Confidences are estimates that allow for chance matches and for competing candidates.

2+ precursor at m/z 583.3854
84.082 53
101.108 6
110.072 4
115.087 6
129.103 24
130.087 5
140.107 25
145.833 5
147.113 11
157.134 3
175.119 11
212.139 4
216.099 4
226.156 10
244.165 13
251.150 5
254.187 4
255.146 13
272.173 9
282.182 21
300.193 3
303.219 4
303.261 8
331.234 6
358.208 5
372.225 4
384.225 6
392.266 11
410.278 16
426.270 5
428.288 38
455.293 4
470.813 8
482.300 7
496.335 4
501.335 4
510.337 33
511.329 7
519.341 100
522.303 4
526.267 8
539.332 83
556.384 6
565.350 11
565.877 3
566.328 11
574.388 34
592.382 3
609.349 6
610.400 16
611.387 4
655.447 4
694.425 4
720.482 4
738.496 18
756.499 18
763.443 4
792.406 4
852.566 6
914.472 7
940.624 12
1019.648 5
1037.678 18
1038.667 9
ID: KPK[+56.0262]TVKPK[+56.0262]K [fairly high, 90%]
PTMs: propionylation on K3 and propionylation on K8
Intensity explained: 62%
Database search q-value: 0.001
Organism: Homo sapiens
Neutral mass: 1164.756 Da
Residues the ladder does not order: none
Annotated peaks: {"519.341": "y8++", "84.082": "imm(K-NH3)", "428.288": "y3+", "574.388": "prec-H2O++", "510.337": "b8++", "129.103": "y1-H2O+", "282.182": "internal PK[+56.0262]", "756.499": "y6+", "738.496": "b6+", "1037.678": "y8+", "610.400": "b5+", "410.278": "b3+", "940.624": "y7+", "392.266": "b3-H2O+", "147.113": "y1+", "226.156": "b2+", "470.813": "y7++", "511.329": "b4+", "482.300": "internal PK[+56.0262]TV", "101.108": "a1+", "331.234": "y2+", "556.384": "y4+", "130.087": "y1-NH3+", "426.270": "internal TVKP", "655.447": "y5+", "254.187": "internal PK[+56.0262]-CO", "720.482": "b6-H2O+", "501.335": "b8-H2O++", "592.382": "b5-H2O+"}

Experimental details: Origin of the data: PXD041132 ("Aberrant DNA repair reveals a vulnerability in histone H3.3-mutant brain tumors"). The specimen is from Homo sapiens. Recorded for this sample: strain: U2OS; material: cells (histone gel bands from total extract). The proteins had been digested by trypsin. MS/MS on Q Exactive HF, fragmentation by HCD.